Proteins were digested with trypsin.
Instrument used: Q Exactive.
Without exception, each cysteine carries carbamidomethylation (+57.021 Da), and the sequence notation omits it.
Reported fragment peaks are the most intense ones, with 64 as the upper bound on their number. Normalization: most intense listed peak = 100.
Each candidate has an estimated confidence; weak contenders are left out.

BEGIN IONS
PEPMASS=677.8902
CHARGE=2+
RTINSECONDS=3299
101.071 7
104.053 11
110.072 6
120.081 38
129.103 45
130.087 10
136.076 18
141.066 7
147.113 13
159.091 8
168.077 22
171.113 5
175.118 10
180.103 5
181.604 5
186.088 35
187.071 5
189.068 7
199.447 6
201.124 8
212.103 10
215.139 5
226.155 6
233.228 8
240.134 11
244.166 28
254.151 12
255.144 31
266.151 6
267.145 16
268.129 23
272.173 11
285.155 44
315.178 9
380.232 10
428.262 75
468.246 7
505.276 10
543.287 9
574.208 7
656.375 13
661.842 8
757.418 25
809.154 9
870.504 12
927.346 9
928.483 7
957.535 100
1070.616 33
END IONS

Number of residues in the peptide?
Number of residues: 13.

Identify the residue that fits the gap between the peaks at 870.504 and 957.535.
Gap 87.031: serine (S), residue mass 87.032.

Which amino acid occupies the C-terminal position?
R (arginine).

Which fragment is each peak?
{"y1 +R": 175.118, "y2 +P": 272.173, "y4 +GV": 428.262, "y5 +D": 543.287, "y6 +L": 656.375, "y7 +T": 757.418, "y8 +L": 870.504, "y9 +S": 957.535, "y10 +I": 1070.616, "b2 +QG": 186.088, "b3 +V": 285.155, "y2-NH3": 255.144, "b2-H2O": 168.077, "b3-H2O": 267.145, "b3-NH3": 268.129, "b4-H2O": 380.232, "b5-NH3": 468.246, "a1": 101.071, "int IS": 201.124, "int LT": 215.139, "int GVP": 254.151}

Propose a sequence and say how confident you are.
QGVISLTLDGVPR
Confidence: 99%

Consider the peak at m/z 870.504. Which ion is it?
The identity of the m/z 870.504 peak is y8: the last 8 residues (LTLDGVPR), charge 1+.

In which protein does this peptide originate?
proton-translocating NAD(P)(+) transhydrogenase (TPE_1738, S5ZNP3, Treponema pedis), residues 109 to 121.